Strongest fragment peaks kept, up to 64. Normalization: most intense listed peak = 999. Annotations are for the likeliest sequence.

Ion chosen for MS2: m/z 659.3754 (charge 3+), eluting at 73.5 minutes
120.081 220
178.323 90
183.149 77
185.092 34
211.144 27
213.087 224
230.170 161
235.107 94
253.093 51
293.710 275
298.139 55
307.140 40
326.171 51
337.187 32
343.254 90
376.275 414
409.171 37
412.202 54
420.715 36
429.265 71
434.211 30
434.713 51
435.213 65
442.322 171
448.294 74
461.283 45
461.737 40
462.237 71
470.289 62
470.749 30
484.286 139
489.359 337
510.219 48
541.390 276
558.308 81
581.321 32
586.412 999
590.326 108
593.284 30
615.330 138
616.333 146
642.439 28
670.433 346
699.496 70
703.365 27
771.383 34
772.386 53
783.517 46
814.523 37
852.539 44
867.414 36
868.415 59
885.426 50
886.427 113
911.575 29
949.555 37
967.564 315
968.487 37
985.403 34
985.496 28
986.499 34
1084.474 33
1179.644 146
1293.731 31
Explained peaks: 376.275 -> y1, 489.359 -> y2, 586.412 -> y3, 293.710 -> y3^2, 699.496 -> y4, 814.523 -> y5, 911.575 -> y6, 343.254 -> b1, 442.322 -> b2, 541.390 -> b3, 670.433 -> b4, 783.517 -> b5, 852.539 -> b6-H3PO4, 967.564 -> b7-H3PO4, 1179.644 -> b9-H3PO4, 642.439 -> a4, 183.149 -> int. LP-CO, 185.092 -> int. DP-CO, 211.144 -> int. LP, 213.087 -> int. DP, 326.171 -> int. PDL, 230.170 -> intact tag
First choice: (tmt)-LVVEIS(ph)DPDLPLK(tmt)
Probability: 0.99
Not ruled out: none in contention
Error: -0.2 ppm
Intensity explained: 62%
Bonds covered: 11 of 12
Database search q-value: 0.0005
Observed mass: 1975.104 Da
Residues the ladder does not order: S6-D7

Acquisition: Species: Mus musculus. Recorded for this sample: strain: C57BL/6J; material: quadriceps muscle; extract: TiO2 phosphopeptide enrichment (acetyl-lysine flow-through); sex: female; mixed groups: young, aged, aged + Corylin, pooled reference. Digestion was done with trypsin. Instrument | Orbitrap Fusion Lumos.